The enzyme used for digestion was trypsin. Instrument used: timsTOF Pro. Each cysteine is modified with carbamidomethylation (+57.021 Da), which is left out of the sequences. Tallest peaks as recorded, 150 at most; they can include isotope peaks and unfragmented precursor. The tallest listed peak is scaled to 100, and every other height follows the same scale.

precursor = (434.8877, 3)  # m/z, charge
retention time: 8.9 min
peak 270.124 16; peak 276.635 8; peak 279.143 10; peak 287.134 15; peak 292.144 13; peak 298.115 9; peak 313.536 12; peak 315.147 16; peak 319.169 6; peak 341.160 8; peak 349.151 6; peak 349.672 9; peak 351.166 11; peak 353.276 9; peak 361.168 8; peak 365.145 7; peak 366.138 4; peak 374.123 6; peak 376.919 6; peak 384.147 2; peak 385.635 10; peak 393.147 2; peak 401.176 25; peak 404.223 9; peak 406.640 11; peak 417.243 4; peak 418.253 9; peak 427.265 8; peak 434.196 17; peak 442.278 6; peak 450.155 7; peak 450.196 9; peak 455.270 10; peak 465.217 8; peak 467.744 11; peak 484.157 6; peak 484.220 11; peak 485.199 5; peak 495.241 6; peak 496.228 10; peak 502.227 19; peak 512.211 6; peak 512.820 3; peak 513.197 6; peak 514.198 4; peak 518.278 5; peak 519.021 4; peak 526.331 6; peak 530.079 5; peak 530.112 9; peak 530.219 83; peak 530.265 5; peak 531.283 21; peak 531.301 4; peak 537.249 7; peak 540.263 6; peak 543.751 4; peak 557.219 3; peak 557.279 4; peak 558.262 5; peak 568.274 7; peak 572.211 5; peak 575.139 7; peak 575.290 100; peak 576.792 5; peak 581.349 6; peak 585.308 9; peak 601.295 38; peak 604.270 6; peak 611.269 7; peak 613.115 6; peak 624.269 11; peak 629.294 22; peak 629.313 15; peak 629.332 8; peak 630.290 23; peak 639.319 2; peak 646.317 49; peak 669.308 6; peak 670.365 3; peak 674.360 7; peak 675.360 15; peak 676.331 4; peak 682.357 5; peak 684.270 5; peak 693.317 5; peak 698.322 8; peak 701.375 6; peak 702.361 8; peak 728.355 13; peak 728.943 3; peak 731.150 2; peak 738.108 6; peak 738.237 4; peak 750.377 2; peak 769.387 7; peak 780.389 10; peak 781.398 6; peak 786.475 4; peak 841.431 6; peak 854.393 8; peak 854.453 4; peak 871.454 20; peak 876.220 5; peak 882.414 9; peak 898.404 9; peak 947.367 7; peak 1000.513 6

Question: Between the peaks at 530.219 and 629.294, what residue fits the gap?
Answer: The two peaks differ by 99.075; this matches valine (V), residue mass 99.068.

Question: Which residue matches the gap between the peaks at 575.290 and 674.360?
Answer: The separation is 99.070, consistent with valine (V) at residue mass 99.068.

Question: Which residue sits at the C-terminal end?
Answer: That is arginine (R).

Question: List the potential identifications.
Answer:
1. ERDEVVGNQTR - 0.99

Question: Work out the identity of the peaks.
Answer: 279.143 = y(5)-H2O++, 315.147 = b(5)++, 384.147 = b(3)-NH3, 401.176 = b(3), 404.223 = y(3), 502.227 = a(4), 512.211 = b(4)-H2O, 513.197 = b(4)-NH3, 514.198 = b(4)-NH3 iso1, 530.219 = b(4), 557.279 = y(5)-H2O, 558.262 = y(5)-NH3, 575.290 = y(5), 601.295 = a(5), 611.269 = b(5)-H2O, 629.294 = b(5), 674.360 = y(6), 728.355 = b(6)